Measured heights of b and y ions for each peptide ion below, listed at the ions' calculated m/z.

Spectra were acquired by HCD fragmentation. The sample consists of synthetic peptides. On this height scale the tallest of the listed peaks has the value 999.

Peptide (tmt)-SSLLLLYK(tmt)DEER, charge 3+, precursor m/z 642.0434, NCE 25
175.119: 380 y1
304.162: 719 y2
317.202: 50 b1
404.234: 30 b2
433.204: 480 y3
453.248: 20 y5^2+
517.318: 90 b3
534.780: 50 y6^2+
548.231: 40 y4
591.322: 60 y7^2+
630.402: 170 b4
647.864: 40 y8^2+
688.950: 170 b8^2+
704.406: 40 y9^2+
743.486: 150 b5
746.463: 849 b9^2+
760.948: 40 y10^2+
804.464: 90 y11^2+
810.984: 999 b10^2+
856.570: 80 b6
875.506: 480 b11^2+
905.489: 30 y5
1068.552: 40 y6
1181.636: 20 y7

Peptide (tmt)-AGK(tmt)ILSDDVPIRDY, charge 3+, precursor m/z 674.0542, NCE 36
182.081: 20 y1
297.108: 20 y2
301.207: 60 b1
358.247: 80 b3^2+
414.789: 120 b4^2+
453.209: 30 y3
471.331: 110 b5^2+
514.847: 40 b6^2+
572.361: 250 b7^2+
629.874: 999 b8^2+
663.346: 150 y5
679.408: 220 b9^2+
727.935: 30 b10^2+
762.414: 390 y6
784.477: 20 b11^2+
860.478: 20 y13^2+
877.441: 110 y7
992.468: 20 y8
1079.500: 40 y9
1192.584: 30 y10
1305.668: 10 y11

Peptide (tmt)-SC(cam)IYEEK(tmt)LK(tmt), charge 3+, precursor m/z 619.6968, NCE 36
317.202: 410 b1
376.276: 999 y1
423.812: 769 y3^2+
477.233: 549 b2
488.334: 979 y4^2+
489.360: 579 y2
552.855: 350 y5^2+
590.317: 519 b3
634.387: 729 y6^2+
684.865: 769 b7^2+
690.929: 400 y7^2+
741.407: 460 b8^2+
753.380: 370 b4
770.944: 599 y8^2+
846.618: 140 y3
882.423: 719 b5
975.660: 160 y4
1011.465: 500 b6
1104.703: 210 y5
1267.766: 260 y6

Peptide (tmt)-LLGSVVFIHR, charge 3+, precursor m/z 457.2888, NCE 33
156.593: 20 y2^2+
175.119: 220 y1
213.135: 30 y3^2+
286.669: 130 y4^2+
312.178: 260 y2
336.203: 70 y5^2+
343.254: 130 b1
385.737: 10 y6^2+
425.262: 420 y3
456.338: 90 b2
513.360: 230 b3
572.330: 999 y4
600.392: 939 b4
671.399: 420 y5
699.460: 649 b5
770.467: 20 y6
798.529: 190 b6
945.597: 30 b7

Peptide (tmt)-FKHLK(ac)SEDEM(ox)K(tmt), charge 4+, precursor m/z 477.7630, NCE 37
262.159: 40 y2^2+
321.700: 270 b3^2+
376.276: 999 y1
378.242: 70 b4^2+
463.295: 340 b5^2+
505.334: 210 b2
506.811: 160 b6^2+
523.311: 120 y2
571.332: 90 b7^2+
628.845: 340 b8^2+
642.393: 150 b3
693.367: 110 b9^2+
755.477: 120 b4

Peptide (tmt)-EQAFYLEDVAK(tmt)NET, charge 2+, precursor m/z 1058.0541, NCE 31
359.213: 769 b1
487.271: 649 b2
558.308: 749 b3
705.377: 859 b4
720.409: 380 y4
791.446: 340 y5
868.440: 759 b5
876.982: 629 b11^2+
890.514: 869 y6
934.004: 480 b12^2+
981.524: 500 b6
998.525: 999 b13^2+
1005.541: 310 y7
1110.567: 280 b7
1134.584: 290 y8
1225.594: 769 b8
1247.668: 410 y9
1324.662: 160 b9
1395.699: 250 b10
1410.731: 290 y10

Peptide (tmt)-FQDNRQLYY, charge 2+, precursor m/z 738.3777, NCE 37
182.081: 70 y1
345.145: 120 y2
377.239: 270 b1
428.719: 20 y6^2+
445.738: 270 b5^2+
505.297: 230 b2
509.767: 160 b6^2+
566.309: 140 b7^2+
620.324: 909 b3
647.841: 90 b8^2+
734.367: 180 b4
742.388: 60 y5
856.431: 999 y6
890.468: 110 b5
971.458: 90 y7
1099.517: 150 y8
1131.611: 30 b7

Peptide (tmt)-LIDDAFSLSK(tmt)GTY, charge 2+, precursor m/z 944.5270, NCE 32
343.254: 729 b1
456.338: 410 b2
571.365: 819 b3
686.392: 999 b4
697.408: 260 y4
757.429: 290 b5
774.956: 440 b10^2+
784.440: 380 y5
803.466: 260 b11^2+
853.990: 420 b12^2+
897.524: 140 y6
904.498: 210 b6
984.556: 300 y7
991.530: 120 b7
1104.614: 120 b8
1131.625: 200 y8
1191.646: 60 b9
1202.662: 470 y9
1317.689: 290 y10
1432.716: 180 y11
1545.800: 150 y12